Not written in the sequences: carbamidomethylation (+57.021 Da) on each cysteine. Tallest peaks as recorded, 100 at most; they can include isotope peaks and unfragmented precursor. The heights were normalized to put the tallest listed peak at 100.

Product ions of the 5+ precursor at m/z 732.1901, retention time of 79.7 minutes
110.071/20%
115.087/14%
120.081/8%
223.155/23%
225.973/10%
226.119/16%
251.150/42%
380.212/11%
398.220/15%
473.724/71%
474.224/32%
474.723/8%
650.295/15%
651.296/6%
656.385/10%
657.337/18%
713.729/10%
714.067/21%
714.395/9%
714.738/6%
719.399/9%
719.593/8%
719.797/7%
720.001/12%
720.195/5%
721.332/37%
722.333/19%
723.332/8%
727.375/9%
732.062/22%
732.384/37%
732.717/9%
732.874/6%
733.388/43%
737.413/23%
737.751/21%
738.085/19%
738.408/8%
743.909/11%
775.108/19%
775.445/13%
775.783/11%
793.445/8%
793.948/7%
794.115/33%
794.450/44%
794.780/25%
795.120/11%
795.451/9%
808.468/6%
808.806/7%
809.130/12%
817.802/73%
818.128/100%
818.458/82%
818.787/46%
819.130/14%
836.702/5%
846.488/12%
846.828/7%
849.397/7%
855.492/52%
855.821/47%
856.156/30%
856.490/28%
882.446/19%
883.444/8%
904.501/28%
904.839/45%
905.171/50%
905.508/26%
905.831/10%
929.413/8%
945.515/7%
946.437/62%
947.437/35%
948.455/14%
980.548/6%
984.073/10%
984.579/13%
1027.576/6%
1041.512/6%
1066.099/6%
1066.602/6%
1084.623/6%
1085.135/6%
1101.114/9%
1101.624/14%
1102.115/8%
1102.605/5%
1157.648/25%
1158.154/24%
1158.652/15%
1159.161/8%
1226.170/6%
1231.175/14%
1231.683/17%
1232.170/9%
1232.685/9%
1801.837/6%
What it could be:
  HIFPPNLERPTLAVVGFIHALGAIM[+15.9949]PQAEM[+15.9949]QAR (high, 90%)
Elemental formula: C165H262N46O44S2; Monoisotopic mass: 3655.9119 Da; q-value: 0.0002
Identified fragments:
imm(H) 110.071
imm(F) 120.081
a2 223.155
internal PQ 226.119
b2 251.150
b3-H2O 380.212
b3 398.220
y8++ 473.724
y8++ isotope 474.224
y8++ 2nd isotope 474.723
y5 650.295
y5 isotope 651.296
b19+++ 713.729
b19+++ isotope 714.067
b19+++ 2nd isotope 714.395
y6 721.332
y6 isotope 722.333
y6 2nd isotope 723.332
b20+++ 737.413
b20+++ isotope 737.751
b20+++ 2nd isotope 738.085
b13++ 743.909
b21+++ 775.108
b21+++ isotope 775.445
b21+++ 2nd isotope 775.783
b14++ 793.445
b14++ isotope 793.948
b22+++ 794.115
b22+++ isotope 794.450
b22+++ 2nd isotope 794.780
b22+++ 3rd isotope 795.120
b23+++ 817.802
y7 849.397
b24+++ 855.492
b24+++ isotope 855.821
b24+++ 2nd isotope 856.156
b24+++ 3rd isotope 856.490
y8-CH4SO 882.446
y8-CH4SO isotope 883.444
b25+++ 904.501
b25+++ isotope 904.839
b25+++ 2nd isotope 905.171
b25+++ 3rd isotope 905.508
y8-NH3 929.413
y8 946.437
y8 isotope 947.437
b23++ 1226.170

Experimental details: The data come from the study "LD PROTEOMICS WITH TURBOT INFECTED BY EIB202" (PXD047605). The sample was prepared from Scophthalmus maximus. Sample conditions: material: liver lipid droplets; time: 48 hours post-injection; treatment: PBS injection (control). Protein digestion was performed with trypsin. The mass spectrometer used was Q Exactive HF, with HCD as the fragmentation method.